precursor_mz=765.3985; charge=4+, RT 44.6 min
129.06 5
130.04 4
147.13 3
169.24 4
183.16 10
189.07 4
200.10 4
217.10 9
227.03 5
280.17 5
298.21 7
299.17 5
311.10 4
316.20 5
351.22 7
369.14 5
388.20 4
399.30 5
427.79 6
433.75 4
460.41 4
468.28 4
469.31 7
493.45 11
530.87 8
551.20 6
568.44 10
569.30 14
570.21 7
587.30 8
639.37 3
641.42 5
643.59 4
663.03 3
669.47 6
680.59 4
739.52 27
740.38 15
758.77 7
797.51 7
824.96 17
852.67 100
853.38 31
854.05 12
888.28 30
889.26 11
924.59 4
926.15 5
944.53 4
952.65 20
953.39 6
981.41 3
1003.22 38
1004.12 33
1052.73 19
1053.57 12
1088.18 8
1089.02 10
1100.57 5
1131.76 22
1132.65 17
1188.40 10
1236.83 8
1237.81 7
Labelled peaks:
b2: 189.07
b4: 388.20
b6-H2O: 569.30
b6: 587.30
y12++: 641.42
y14++: 739.52
b8: 797.51
y24+++: 824.96
y16++: 852.67
y17++: 888.28
y18++: 952.65
y19++: 1003.22
y20++: 1052.73
y21++: 1088.18
y22++: 1131.76
y23++: 1188.40
y24++: 1236.83
Plausible peptides:
1. TSQAQAPISAVTEAPEPVHTGGVYRPPAAR (confidence 0.90)
PTMs: none | Elemental formula: C133H212N40O43 | Calculated mass: 3057.5632 Da | Share of listed intensity explained: 49% | Bonds covered: 13 of 29 | Neutral mass: 3057.565 Da

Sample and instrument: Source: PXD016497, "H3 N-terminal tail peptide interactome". The analysed material came from Xenopus laevis. Sample conditions: material: egg extract; extract: biotinylated H3.3 N-terminal tail peptide pull-down, streptavidin beads. Proteins were cut into peptides with trypsin. The fragmentation method was HCD, and the measurements were made on Orbitrap Fusion. Fragment m/z values are accurate only to about 0.5.